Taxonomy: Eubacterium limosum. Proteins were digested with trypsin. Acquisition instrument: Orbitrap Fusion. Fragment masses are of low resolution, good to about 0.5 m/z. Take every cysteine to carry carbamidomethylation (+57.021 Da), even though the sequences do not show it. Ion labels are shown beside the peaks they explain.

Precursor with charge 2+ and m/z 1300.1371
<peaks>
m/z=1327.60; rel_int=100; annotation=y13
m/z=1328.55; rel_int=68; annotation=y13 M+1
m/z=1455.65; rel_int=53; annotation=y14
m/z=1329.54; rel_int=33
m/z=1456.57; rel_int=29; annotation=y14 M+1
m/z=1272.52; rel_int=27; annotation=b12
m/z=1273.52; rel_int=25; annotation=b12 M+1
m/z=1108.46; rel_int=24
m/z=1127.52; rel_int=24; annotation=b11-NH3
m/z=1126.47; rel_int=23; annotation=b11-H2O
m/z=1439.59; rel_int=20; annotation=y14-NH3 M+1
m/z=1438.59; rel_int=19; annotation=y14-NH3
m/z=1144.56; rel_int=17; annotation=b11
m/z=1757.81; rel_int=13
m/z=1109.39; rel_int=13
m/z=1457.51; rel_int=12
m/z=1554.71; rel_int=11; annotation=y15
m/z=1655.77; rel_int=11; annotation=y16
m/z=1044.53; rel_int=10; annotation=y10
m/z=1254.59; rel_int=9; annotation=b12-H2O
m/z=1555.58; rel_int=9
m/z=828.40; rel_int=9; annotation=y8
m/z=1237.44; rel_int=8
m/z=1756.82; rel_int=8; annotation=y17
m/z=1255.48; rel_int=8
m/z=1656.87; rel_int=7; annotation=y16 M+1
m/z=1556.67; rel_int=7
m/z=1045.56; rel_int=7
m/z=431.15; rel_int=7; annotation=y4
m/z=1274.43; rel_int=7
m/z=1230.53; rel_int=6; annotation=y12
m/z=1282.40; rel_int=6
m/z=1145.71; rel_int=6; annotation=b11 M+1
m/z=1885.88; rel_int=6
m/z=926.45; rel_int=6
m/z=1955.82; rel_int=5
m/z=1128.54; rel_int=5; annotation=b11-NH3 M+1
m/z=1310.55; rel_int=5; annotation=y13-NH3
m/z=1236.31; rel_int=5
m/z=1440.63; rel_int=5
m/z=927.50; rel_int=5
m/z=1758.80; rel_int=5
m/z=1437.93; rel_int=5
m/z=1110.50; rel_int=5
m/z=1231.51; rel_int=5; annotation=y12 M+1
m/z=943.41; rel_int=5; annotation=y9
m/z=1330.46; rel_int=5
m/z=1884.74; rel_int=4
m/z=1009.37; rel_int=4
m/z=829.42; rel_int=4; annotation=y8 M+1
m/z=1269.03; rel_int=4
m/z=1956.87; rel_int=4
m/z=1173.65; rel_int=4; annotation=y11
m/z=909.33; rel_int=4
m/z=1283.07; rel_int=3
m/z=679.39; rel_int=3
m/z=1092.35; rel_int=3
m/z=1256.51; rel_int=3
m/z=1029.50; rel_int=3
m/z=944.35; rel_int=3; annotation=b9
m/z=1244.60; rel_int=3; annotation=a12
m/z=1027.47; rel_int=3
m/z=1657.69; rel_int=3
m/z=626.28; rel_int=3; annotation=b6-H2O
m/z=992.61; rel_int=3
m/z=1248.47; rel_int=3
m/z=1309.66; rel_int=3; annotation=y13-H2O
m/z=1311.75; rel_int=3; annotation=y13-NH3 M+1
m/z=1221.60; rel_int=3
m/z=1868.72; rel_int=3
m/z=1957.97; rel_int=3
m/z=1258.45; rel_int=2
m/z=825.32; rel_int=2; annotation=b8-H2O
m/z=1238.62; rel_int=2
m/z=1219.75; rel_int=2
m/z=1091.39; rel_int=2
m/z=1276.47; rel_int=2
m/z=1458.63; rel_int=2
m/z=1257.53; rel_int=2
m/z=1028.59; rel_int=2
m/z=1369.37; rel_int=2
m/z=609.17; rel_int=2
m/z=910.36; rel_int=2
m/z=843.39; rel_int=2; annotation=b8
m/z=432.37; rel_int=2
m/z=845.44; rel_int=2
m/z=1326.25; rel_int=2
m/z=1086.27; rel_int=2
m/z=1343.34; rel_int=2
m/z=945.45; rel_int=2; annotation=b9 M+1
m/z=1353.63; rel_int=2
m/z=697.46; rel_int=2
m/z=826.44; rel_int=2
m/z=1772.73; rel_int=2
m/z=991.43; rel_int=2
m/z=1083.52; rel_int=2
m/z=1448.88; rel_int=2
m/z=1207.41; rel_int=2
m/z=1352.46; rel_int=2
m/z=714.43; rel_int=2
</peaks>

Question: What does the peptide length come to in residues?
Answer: 25 residues in total.

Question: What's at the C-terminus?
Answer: Arginine, written R.

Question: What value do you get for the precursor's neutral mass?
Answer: Computed: 2598.260 Da. Method: (m/z − 1.00728) × 2.

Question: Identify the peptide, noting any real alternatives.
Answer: EGNEITAQTTVQPGETDGNLIAANR - firm, 98%

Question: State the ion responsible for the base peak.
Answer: m/z 1327.60 represents y13, namely the last 13 residues (PGETDGNLIAANR), charge 1+.